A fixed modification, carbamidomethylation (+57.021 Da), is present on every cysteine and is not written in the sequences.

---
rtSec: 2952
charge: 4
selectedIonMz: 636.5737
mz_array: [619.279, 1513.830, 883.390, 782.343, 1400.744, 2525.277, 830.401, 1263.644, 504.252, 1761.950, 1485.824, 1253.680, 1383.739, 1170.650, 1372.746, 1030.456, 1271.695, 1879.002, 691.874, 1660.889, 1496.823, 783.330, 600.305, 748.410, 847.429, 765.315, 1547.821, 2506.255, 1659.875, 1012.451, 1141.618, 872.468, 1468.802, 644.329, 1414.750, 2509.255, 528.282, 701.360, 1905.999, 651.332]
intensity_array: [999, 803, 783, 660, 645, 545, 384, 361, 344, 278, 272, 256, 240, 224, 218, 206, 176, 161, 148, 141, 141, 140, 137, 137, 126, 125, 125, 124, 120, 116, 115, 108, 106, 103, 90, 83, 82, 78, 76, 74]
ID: RLNTDTEKVITEIFTYDSQNR (99%)
Elemental formula: C109H175N31O39 | Precursor mass error: -0.3 ppm | Share of listed intensity explained: 72% | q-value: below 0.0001 | Precursor neutral mass: 2542.266 Da | Residues the ladder does not order: R1-D5, K8-I10, S18-R21
Annotated peaks:
| m/z | ion |
|---|---|
| 619.279 | y5 |
| 1513.830 | b13 |
| 883.390 | y7 |
| 782.343 | y6 |
| 1400.744 | b12 |
| 830.401 | b7 |
| 504.252 | y4 |
| 1761.950 | b15 |
| 1485.824 | a13 |
| 1253.680 | b11-H2O |
| 1170.650 | b10 |
| 1372.746 | a12 |
| 1030.456 | y8 |
| 1271.695 | b11 |
| 691.874 | b12-H2O++ |
| 1660.889 | b14 |
| 600.305 | b5 |
| 748.410 | b13-H2O++ |
| 765.315 | y6-NH3 |
| 1012.451 | y8-H2O |
| 872.468 | b15-H2O++ |
| 701.360 | b6 |

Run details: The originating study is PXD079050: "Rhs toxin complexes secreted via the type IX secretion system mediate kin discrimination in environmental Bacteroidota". The sample was sourced from Chryseobacterium nematophagum. Sample conditions: material: culture supernatant (secreted proteins); genotype: wild type; time: overnight culture; extract: TCA precipitation. Digestion of the proteins employed trypsin. Instrument of acquisition: timsTOF HT.